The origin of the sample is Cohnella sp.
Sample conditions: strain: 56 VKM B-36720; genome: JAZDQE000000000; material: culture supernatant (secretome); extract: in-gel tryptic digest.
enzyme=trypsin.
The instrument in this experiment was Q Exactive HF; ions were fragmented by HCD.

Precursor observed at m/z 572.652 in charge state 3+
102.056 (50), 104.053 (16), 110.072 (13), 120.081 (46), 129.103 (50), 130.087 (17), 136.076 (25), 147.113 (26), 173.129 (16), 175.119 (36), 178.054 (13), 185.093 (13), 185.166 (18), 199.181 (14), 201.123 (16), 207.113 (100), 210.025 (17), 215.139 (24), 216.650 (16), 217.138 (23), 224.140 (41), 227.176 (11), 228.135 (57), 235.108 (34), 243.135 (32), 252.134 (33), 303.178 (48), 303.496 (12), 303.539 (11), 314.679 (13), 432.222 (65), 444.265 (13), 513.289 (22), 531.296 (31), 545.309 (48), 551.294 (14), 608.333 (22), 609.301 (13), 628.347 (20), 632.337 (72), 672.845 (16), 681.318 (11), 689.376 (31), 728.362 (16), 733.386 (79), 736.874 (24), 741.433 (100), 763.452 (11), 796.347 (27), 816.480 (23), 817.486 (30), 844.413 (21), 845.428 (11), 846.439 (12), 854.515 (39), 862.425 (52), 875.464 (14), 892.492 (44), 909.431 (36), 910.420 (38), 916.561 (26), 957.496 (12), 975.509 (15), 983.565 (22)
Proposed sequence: KAIMSPLLETSIEGAR, confident, 99%
Explained intensity: 41%
Cleavages seen: 11 of 15
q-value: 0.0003
Neutral mass: 1714.934 Da
Residues whose order the peaks leave open: K1-M4, G14-A15
Labelled peaks:
E immonium: 102.056
M immonium: 104.053
y1: 175.119
y3: 303.178
b6^2: 314.679
y4: 432.222
b4: 444.265
b5-H2O: 513.289
b5: 531.296
y5: 545.309
b6: 628.347
y6: 632.337
y7: 733.386
b7: 741.433
y8-H2O: 844.413
b8: 854.515
y8: 862.425
y9-H2O: 957.496
y9: 975.509
b9: 983.565